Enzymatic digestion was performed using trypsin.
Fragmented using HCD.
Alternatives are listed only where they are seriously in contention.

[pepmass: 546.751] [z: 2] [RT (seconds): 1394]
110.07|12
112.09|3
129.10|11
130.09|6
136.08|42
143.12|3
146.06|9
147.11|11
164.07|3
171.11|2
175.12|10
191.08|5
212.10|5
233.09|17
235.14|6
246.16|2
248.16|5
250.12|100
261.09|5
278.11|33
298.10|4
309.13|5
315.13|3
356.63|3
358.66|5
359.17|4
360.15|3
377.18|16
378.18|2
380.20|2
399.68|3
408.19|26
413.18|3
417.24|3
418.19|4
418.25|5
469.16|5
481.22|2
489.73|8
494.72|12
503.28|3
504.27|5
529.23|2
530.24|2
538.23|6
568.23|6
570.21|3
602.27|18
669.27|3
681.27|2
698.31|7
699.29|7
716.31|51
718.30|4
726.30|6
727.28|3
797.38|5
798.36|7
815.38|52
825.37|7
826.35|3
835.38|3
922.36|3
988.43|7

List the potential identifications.
1. NYVNGHC(+57.02)TK (99%)

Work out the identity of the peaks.
250.12 = a_2 | 815.38 = y_7 | 716.31 = y_6 | 136.08 = imm. Y | 278.11 = b_2 | 408.19 = y_3 | 602.27 = y_5 | 377.18 = b_3 | 110.07 = imm. H | 147.11 = y_1 | 129.10 = y_1-H2O | 489.73 = y_8++ | 699.29 = y_6-NH3 | 698.31 = y_6-H2O | 798.36 = y_7-NH3 | 130.09 = y_1-NH3 | 538.23 = precursor-NH3++ | 358.66 = y_6++ | 261.09 = b_2-NH3 | 469.16 = NGHC(+57.02) internal | 248.16 = y_2 | 309.13 = NGH internal | 797.38 = y_7-H2O | 359.17 = b_3-H2O | 298.10 = HC(+57.02) internal | 360.15 = b_3-NH3 | 399.68 = y_7-NH3++ | 481.22 = y_8-NH3++

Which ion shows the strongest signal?
Assignment for m/z 250.12: a_2, i.e. the first 2 residues (NY), charge 1+, minus CO.

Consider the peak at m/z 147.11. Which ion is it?
Ion: y_1. m/z: 147.11. Corresponds to the last residue (K), charge 1+.